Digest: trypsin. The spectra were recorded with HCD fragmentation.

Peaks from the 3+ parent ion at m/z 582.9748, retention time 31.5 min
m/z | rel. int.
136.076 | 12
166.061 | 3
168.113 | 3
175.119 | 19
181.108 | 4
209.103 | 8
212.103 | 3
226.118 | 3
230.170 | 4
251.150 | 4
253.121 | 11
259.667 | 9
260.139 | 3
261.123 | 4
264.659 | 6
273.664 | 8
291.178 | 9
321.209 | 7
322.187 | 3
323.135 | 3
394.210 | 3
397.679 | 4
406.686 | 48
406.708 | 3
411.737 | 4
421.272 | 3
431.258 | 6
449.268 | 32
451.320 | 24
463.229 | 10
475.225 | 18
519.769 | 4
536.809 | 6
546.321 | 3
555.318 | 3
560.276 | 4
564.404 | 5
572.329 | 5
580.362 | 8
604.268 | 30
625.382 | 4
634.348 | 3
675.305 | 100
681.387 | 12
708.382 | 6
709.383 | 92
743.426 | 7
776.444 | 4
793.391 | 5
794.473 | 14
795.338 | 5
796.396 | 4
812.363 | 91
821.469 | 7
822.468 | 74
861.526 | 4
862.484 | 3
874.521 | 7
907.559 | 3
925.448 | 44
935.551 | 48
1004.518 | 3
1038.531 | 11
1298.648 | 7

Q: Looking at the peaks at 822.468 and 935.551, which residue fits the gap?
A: The gap comes to 113.083. The residue that fits is leucine or isoleucine (L/I), residue mass 113.084.

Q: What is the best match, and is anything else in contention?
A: [TMTpro]-GSPYIIHAEGNER (confident)

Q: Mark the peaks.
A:
675.305 y6+
709.383 b4+
812.363 y7+
822.468 b5+
935.551 b6+
406.686 y7++
925.448 y8+
449.268 b2+
604.268 y5+
175.119 y1+
475.225 y4+
794.473 a5+
681.387 a4+
136.076 immonium Y
1038.531 y9+
463.229 y8++
209.103 HA internal
1298.648 y11+
536.809 b7++
431.258 b2-H2O+
572.329 b8++
795.338 y7-NH3+
397.679 y7-H2O++
181.108 HA-CO internal
251.150 IH internal
519.769 y9++
261.123 PY internal
907.559 a6+
546.321 b3+
421.272 a2+
322.187 IHA internal

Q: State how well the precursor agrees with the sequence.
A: Theoretical m/z = 582.9747, thus error = +0.2 ppm.

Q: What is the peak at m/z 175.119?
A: Ion: y1+. m/z: 175.119. Corresponds to the last residue (R), charge 1+.

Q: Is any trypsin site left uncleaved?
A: Count: 0.

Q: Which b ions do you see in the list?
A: b2, b3, b4, b5, b6, b7 and b8.